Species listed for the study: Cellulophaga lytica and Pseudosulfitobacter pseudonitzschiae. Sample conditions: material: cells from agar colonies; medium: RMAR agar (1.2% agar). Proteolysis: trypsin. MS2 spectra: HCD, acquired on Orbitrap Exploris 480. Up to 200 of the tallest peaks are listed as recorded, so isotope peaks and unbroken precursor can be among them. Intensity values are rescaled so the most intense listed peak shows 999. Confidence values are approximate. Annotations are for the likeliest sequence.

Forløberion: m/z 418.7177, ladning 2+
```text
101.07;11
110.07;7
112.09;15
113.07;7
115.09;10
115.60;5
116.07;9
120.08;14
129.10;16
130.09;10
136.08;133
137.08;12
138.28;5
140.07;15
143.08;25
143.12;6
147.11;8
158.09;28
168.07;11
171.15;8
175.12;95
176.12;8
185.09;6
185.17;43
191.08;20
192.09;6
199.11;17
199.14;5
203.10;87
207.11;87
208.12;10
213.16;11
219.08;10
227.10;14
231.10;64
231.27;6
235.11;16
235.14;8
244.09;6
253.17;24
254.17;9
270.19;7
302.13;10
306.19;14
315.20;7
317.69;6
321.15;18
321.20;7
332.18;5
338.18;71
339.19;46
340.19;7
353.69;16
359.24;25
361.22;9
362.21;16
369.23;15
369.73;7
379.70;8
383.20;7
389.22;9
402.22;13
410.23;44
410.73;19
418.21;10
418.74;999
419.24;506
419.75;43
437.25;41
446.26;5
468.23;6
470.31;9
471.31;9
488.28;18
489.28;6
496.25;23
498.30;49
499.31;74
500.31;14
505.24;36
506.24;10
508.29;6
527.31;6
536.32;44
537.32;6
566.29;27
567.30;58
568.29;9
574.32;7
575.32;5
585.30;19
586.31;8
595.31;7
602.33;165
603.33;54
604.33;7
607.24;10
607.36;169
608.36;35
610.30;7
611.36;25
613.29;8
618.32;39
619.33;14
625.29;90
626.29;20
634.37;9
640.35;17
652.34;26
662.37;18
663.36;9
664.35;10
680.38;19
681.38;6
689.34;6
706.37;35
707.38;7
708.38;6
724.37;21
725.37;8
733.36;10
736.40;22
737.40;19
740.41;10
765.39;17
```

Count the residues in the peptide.
It contains 7 residues.

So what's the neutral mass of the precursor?
Applying (m/z − 1.00728) × 2 yields 835.421 Da.

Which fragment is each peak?
175.12  y1
359.24  y3
488.28  y4
602.33  y5
765.39  y6
383.20  y6^2
235.11  b2
158.09  y1-NH3
585.30  y5-NH3
207.11  a2
321.15  a3
112.09  R-NH3 immonium
136.08  Y immonium
137.08  Y immonium iso1
176.12  y1 iso1
208.12  a2 iso1
489.28  y4 iso1
586.31  y5-NH3 iso1
603.33  y5 iso1
604.33  y5 iso2

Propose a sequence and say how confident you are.
AYNEAIR 0.95

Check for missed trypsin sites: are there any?
No site was missed.

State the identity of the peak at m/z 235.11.
At m/z 235.11 the ion is b2, which denotes the first 2 residues (AY), charge 1+.